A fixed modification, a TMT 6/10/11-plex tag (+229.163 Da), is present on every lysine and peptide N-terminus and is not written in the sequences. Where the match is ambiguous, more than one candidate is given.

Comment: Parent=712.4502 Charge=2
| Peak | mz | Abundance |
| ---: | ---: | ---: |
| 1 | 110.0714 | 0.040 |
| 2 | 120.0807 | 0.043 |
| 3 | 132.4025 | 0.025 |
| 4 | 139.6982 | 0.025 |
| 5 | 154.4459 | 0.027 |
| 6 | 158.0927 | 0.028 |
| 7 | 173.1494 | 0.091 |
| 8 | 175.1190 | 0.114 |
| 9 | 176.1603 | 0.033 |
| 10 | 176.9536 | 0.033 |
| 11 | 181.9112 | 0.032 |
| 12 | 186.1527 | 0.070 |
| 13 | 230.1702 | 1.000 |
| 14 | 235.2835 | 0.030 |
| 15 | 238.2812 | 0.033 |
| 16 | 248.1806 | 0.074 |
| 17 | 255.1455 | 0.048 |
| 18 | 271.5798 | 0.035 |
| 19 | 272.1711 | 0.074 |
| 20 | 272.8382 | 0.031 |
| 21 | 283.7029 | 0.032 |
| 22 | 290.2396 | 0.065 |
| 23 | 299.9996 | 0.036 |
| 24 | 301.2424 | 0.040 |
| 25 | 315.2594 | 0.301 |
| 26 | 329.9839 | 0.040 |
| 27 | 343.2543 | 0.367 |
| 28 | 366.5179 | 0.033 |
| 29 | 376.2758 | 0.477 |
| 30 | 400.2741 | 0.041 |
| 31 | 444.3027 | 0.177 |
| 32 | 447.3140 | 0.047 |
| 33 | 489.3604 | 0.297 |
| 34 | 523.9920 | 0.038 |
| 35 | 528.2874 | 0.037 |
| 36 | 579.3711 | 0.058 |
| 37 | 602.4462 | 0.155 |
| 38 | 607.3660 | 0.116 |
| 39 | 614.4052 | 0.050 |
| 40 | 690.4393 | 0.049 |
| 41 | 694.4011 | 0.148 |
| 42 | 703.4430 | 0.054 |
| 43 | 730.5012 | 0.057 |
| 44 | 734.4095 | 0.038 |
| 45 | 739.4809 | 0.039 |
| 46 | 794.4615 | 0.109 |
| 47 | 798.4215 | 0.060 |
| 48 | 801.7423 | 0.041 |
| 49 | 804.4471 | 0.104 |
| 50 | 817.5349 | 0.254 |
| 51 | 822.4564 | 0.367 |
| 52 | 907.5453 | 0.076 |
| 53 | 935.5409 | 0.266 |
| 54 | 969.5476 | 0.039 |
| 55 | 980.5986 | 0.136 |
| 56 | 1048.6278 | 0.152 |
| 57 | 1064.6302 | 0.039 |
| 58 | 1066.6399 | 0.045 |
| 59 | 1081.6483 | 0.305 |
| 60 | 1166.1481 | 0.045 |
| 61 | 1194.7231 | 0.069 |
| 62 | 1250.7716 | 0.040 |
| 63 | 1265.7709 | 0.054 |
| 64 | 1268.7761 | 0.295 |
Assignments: {"230.1702": "tag ion", "376.2758": "y1", "822.4564": "b5", "343.2543": "b1", "1081.6483": "y7", "315.2594": "a1", "489.3604": "y2", "935.5409": "b6", "817.5349": "y5", "444.3027": "b2", "602.4462": "y3", "1048.6278": "b7", "694.4011": "b4", "980.5986": "y6", "607.3660": "b3", "794.4615": "a5", "804.4471": "b5-H2O", "907.5453": "a6", "579.3711": "a3", "730.5012": "y4", "703.4430": "precursor-H2O^2"}
Likeliest peptide: ITYSQIIK (99%)
Mods: only the fixed ones
Matched intensity: 69%
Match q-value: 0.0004
From protein: Rab proteins geranylgeranyltransferase component A (CHM, A0A8C0S8V5)
Location: 221-228
Protein's organism: Canis lupus
Order not fixed by the main ion series: none

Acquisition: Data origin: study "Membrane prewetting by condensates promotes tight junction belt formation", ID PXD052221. This one is from Canis lupus familiaris. The sample: strain: MDCK-II. The protein sample was treated with trypsin for digestion. The spectra were recorded on Orbitrap Fusion Lumos.